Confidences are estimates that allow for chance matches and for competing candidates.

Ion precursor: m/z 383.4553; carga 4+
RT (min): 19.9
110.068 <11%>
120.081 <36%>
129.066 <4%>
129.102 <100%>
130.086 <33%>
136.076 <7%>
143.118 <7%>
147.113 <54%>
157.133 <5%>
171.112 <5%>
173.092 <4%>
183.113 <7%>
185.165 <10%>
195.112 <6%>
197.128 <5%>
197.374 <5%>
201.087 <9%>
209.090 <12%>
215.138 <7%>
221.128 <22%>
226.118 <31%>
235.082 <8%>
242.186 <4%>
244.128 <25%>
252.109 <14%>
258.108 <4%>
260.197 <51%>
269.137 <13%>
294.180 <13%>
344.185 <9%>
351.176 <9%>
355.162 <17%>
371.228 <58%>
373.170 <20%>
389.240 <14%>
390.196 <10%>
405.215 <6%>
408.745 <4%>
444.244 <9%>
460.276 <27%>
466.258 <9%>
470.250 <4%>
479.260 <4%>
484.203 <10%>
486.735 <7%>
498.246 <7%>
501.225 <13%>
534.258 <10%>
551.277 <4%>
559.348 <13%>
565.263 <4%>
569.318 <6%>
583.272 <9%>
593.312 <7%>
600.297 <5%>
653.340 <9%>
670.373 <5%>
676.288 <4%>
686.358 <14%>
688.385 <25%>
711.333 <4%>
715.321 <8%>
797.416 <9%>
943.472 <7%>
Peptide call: DKEQVDKEVAELK - very strong, 99%
Elemental formula: C65H111N17O25; Calculated monoisotopic mass: 1529.7937 Da; Organism: Sordaria macrospora; Measured neutral mass: 1529.792 Da; Order not shown by the fragments: D1-K2
Marked peaks: {"y1-18": 129.102, "y1-17": 130.086, "int. VA-28": 143.118, "y1": 147.113, "int. VA": 171.112, "int. AE-28": 173.092, "int. AE": 201.087, "b2-18": 226.118, "y2-18": 242.186, "b2": 244.128, "int. EQ": 258.108, "y2": 260.197, "b3-18": 355.162, "y3-18": 371.228, "b3": 373.170, "y3": 389.240, "y7(2+)": 408.745, "y4": 460.276, "y8(2+)": 466.258, "b4-17": 484.203, "b8(2+)": 486.735, "b4": 501.225, "y5": 559.348, "b5-17": 583.272, "b5": 600.297, "y6-18": 670.373, "y6": 688.385, "b6": 715.321}

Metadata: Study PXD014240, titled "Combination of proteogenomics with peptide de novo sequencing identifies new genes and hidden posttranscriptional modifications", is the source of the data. Sample source (organism): Sordaria macrospora. Recorded for this sample: strain: R19027 (wild type); genotype: wild type; genome: PRJNA391581; material: mycelium; time: 7 days; medium: BMM liquid medium; method: trypsin digestion, pH 8. Protein digestion was performed with trypsin.